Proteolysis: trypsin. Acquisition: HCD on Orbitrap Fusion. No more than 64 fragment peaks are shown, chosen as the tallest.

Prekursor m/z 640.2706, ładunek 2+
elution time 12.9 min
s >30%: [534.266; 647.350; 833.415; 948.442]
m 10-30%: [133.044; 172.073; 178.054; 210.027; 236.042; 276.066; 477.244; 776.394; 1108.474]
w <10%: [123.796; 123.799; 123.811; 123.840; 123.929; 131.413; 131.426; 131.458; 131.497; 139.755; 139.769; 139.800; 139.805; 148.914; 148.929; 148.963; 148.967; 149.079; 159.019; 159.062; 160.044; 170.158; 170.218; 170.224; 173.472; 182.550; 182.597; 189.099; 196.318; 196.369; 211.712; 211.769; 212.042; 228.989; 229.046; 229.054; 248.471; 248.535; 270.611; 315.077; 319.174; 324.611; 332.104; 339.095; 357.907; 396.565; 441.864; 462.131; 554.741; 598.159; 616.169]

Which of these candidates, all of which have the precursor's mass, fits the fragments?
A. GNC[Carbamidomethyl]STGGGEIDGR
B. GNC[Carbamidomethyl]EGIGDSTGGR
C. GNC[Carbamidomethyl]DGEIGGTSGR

Pick C, GNC[Carbamidomethyl]DGEIGGTSGR. The b and y ions that match come to 5 for A, 6 for B and 11 for C.

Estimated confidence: 99%
Peak identities:
133.04: Imm-C(cam)
172.07: b2
276.07: internal-C[Carbamidomethyl]D
315.08: b3-17
319.17: y3
332.10: b3
462.13: internal-C[Carbamidomethyl]DGE
477.24: y5
534.27: y6
554.74: y11(2+)
616.17: b6-17
647.35: y7
776.39: y8
833.42: y9
948.44: y10
1108.47: y11